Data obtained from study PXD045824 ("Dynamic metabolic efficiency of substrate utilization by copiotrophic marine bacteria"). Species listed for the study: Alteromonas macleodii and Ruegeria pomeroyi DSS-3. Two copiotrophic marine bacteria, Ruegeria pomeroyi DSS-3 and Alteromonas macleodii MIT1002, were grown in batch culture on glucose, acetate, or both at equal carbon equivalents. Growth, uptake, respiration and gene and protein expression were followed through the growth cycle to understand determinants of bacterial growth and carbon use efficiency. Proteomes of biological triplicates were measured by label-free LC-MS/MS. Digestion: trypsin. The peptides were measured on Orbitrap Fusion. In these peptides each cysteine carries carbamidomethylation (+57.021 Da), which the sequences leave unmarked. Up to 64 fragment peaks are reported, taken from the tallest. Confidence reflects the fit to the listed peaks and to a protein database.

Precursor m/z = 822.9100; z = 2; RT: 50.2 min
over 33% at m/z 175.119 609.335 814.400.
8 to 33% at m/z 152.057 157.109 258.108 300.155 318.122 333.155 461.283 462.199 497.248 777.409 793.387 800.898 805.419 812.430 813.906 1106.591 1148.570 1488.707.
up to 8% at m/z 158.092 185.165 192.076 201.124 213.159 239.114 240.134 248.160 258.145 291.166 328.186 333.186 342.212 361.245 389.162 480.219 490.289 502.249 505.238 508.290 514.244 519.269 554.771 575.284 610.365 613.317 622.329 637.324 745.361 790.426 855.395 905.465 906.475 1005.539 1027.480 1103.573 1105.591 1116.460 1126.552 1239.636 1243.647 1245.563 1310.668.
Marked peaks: y1 +R 175.119; y4 +LAC 519.269; y7 +ATV 790.426; y10 +TQE 1148.570; y13 +PQD 1488.707; b4 497.248; b7 +TQE 855.395; b9 +AT 1027.480; b9²⁺ 514.244; b10 +V 1126.552; b11 +L 1239.636; b12 +A 1310.668; y1-H2O 157.109; y1-NH3 158.092; y2-NH3 318.122; y3-NH3 389.162; y4-NH3 502.249; b4-NH3 480.219; b9-H2O²⁺ 505.238; b10-H2O²⁺ 554.771; p-H2O²⁺ 813.906; p-NH3²⁺ 814.400
Top hit: RPQDTQEATVLACR
Match probability: 99%
Explained intensity: 40% | Bond coverage: 8 of 13 | Taxon: Ruegeria pomeroyi | Precursor neutral mass: 1643.805 Da | Residues whose order the peaks leave open: P2-D4, T5-E7, A8-T9